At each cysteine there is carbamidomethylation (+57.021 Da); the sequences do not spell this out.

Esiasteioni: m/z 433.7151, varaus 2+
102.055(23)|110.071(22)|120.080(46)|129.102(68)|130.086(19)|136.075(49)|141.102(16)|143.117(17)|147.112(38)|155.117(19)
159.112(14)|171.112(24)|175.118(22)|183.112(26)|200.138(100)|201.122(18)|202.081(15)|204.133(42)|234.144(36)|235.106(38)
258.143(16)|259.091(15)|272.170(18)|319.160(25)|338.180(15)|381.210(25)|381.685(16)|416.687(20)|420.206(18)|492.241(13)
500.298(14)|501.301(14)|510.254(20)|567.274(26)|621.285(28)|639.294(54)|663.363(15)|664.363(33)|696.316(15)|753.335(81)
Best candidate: NIEEFSK - 0.98
Modified residues: none
Molecular formula: C38H59N9O14
Matched intensity: 42%
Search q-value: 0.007
Marked peaks: 200.138: a2, 129.102: y1-H2O, 639.294: y5, 120.080: immonium F, 147.112: y1, 234.144: y2, 621.285: y5-H2O, 381.210: y3, 102.055: immonium E, 510.254: y4, 130.086: y1-NH3, 492.241: y4-H2O

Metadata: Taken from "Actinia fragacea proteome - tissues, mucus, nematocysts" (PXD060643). Sample from Actinia fragacea. The sample: extract: SDT buffer protein extract, trypsin digest. The digesting enzyme was trypsin. Acquisition: HCD on Q Exactive HF.